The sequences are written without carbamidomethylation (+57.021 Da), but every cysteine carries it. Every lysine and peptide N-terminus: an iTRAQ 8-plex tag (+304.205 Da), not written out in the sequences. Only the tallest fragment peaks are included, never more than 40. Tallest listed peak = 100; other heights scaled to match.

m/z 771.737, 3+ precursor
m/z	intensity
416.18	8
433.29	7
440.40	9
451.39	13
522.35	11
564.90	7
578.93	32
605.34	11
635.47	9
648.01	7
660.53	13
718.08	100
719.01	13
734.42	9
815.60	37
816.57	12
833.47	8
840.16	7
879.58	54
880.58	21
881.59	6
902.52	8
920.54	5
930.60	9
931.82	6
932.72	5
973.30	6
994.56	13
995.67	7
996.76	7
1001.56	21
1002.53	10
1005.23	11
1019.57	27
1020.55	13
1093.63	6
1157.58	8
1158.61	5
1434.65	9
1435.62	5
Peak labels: y1 (451.39); y2 (522.35); y3 (635.47); y5 (879.58); y5++ (440.40); y6 (994.56); y7 (1157.58); y8++ (648.01); b3 (605.34); b4 (734.42); b5 (833.47); b6 (920.54); b7 (1019.57); b8++ (578.93); b9++ (660.53); b10 (1434.65); b10++ (718.08); b12++ (840.16); b6-H2O (902.52); b7-H2O (1001.56); y5 M+1 (880.58); y6 M+1 (995.67); b7-H2O M+1 (1002.53); b7 M+1 (1020.55); y7 M+1 (1158.61); b10 M+1 (1435.62)
First choice: QGDEVSVHYDPM[+15.9949]IAK (firm)
Elemental formula: C87[13C]14H161N25[15N]2O32S | Calculated mass: 2312.1932 Da | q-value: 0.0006 | Neutral mass: 2312.189 Da

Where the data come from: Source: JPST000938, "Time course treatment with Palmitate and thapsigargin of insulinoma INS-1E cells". The specimen is from Rattus rattus. Sample details: material: INS-1E insulinoma cells; strain: INS-1E. The peptides result from digestion with trypsin. Setup: LTQ Orbitrap Velos, CID. Fragments were measured at unit resolution, so match them within 0.5 m/z.